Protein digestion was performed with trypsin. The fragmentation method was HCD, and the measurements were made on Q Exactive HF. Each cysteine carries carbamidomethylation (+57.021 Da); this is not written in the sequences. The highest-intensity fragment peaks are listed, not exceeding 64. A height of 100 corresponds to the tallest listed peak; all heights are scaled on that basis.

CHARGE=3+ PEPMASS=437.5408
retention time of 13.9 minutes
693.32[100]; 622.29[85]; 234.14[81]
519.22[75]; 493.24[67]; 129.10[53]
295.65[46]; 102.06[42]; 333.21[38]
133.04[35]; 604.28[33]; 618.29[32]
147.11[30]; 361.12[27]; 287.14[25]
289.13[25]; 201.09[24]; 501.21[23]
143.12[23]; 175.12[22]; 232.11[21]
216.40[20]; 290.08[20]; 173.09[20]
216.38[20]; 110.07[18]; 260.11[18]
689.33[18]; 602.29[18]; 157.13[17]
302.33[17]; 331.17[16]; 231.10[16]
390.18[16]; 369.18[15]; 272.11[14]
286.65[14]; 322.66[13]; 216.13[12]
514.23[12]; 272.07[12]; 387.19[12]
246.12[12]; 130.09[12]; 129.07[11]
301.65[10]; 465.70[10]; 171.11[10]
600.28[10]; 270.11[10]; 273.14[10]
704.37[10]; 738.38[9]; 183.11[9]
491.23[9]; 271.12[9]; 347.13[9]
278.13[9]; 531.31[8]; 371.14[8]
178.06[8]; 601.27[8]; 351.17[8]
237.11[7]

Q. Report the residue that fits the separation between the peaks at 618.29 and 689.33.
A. The separation is 71.04, consistent with alanine (A) at residue mass 71.04.

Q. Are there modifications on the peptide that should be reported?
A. No modification to report.

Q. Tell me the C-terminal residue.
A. Lysine, i.e. K.

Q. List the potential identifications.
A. CKTEVAECVSK, probability 0.99

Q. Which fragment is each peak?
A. imm. E 102.06, y1-H2O 129.10, y1-NH3 130.09, a1 133.04, int(VA-CO) 143.12, y1 147.11, int(VA) 171.11, int(AE-CO) 173.09, int(AE) 201.09, y2-H2O 216.13, int(TE) 231.10, y2 234.14, b4^2 260.11, b2-H2O 271.12, int(EC-H2O) 272.07, b2-NH3 272.11, b2 289.13, int(EC) 290.08, y3 333.21, int(AEC) 361.12, b3 390.18, a4 491.23, y4 493.24, b4-H2O 501.21, b4 519.22, b5-H2O 600.28, b5-NH3 601.27, y5-H2O 604.28, b5 618.29, y5 622.29, b6 689.33, y6 693.32

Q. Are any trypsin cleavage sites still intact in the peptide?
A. Number missed: 1, directly after K2.